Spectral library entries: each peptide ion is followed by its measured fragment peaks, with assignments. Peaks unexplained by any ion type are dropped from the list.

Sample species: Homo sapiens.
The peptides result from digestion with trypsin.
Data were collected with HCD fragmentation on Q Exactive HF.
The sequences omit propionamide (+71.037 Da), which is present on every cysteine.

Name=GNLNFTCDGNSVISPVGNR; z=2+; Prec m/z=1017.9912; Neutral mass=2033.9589
1. '172.072': 16 b2
2. '175.119': 33 y1
3. '346.184': 23 y3
4. '542.310': 67 y5
5. '629.338': 100 y6
6. '742.426': 43 y7
7. '841.495': 17 y8
8. '928.526': 18 y9
9. '1042.573': 17 y10
10. '1099.585': 43 y11
11. '1214.617': 64 y12
12. '1388.662': 63 y13
13. '1489.714': 57 y14
$$$$
Conf.: confident

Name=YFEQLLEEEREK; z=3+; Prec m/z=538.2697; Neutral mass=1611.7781
1. '120.081': 51 F immonium
2. '129.103': 12 y1-H2O
3. '130.086': 5 y1-NH3
4. '136.076': 100 Y immonium
5. '147.113': 8 y1
6. '199.180': 5 LL-CO internal
7. '227.174': 4 LL internal
8. '240.098': 8 EQ-H2O internal
9. '249.123': 6 FE-CO internal
10. '258.108': 10 EQ internal
11. '277.118': 5 FE internal
12. '283.145': 33 a2
13. '311.139': 6 b2
14. '353.180': 8 EQL-H2O internal
15. '371.192': 4 EQL internal
16. '405.176': 8 FEQ internal
17. '432.255': 5 y3
18. '466.738': 6 y7++
19. '523.279': 5 y8++
20. '561.302': 7 y4
21. '578.302': 5 y9-H2O++
22. '587.309': 4 y9++
23. '642.827': 11 y10-H2O++
24. '651.831': 11 y10++
25. '690.340': 16 y5
26. '725.365': 12 y11++
27. '801.370': 5 y6-H2O
28. '819.380': 30 y6
29. '932.469': 27 y7
30. '1045.553': 17 y8
$$$$
Conf.: confident